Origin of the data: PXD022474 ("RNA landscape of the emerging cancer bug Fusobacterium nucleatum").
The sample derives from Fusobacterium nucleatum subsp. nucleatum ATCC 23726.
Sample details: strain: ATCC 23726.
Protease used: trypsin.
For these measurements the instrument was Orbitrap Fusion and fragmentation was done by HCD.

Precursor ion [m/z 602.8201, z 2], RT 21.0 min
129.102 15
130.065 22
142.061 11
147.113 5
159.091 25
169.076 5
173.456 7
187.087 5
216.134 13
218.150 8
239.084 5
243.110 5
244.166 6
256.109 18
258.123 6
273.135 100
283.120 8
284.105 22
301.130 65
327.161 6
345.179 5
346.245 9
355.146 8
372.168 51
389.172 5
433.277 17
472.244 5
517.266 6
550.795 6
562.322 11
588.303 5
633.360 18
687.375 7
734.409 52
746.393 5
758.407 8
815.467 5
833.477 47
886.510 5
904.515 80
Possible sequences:
1) NWAVTAESKAK (99%)
Modified residues: none
Elemental formula: C53H85N15O17
Error: +0.7 ppm
Intensity explained: 81%
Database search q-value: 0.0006
Protein's organism: Fusobacterium nucleatum
Neutral mass: 1203.626 Da
Assigned peaks:
- 147.113: y1
- 218.150: y2
- 346.245: y3
- 433.277: y4
- 562.322: y5
- 633.360: y6
- 734.409: y7
- 833.477: y8
- 904.515: y9
- 301.130: b2
- 372.168: b3
- 129.102: y1-H2O
- 815.467: y8-H2O
- 886.510: y9-H2O
- 283.120: b2-H2O
- 284.105: b2-NH3
- 355.146: b3-NH3
- 273.135: a2
- 216.134: internal SK
- 258.123: internal WA
- 345.179: internal ESK
- 159.091: W immonium